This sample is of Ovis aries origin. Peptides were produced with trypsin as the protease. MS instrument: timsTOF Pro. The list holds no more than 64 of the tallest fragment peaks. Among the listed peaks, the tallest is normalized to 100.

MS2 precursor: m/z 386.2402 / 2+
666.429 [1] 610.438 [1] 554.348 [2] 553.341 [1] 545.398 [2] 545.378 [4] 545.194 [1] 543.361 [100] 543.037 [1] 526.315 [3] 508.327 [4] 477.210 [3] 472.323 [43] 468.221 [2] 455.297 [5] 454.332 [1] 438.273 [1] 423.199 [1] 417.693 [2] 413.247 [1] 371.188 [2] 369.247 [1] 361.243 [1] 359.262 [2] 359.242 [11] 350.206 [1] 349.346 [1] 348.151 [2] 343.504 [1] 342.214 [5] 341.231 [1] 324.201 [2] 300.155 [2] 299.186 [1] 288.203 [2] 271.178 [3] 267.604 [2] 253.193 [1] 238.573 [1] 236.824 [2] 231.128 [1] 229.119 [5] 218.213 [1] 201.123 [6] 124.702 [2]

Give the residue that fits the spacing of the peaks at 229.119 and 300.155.
Observed difference: 71.036. Matching residue: alanine (A). Residue mass: 71.037.

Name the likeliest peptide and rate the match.
DLALAIR
Estimated probability: 0.99

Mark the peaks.
543.361 = y5+, 472.323 = y4+, 359.242 = y3+, 201.123 = a2+, 342.214 = y3-NH3+, 455.297 = y4-NH3+, 229.119 = b2+, 271.178 = y2-NH3+, 300.155 = b3+, 288.203 = y2+, 341.231 = y3-H2O+

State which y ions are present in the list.
y2, y3, y4 and y5.

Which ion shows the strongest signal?
m/z 543.361: y5+, the last 5 residues (ALAIR), charge 1+.

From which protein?
Capping actin protein, gelsolin like (CAPG, A0AC11ECV7), residues 238 to 244 (not unique: other genes encoding it, 1).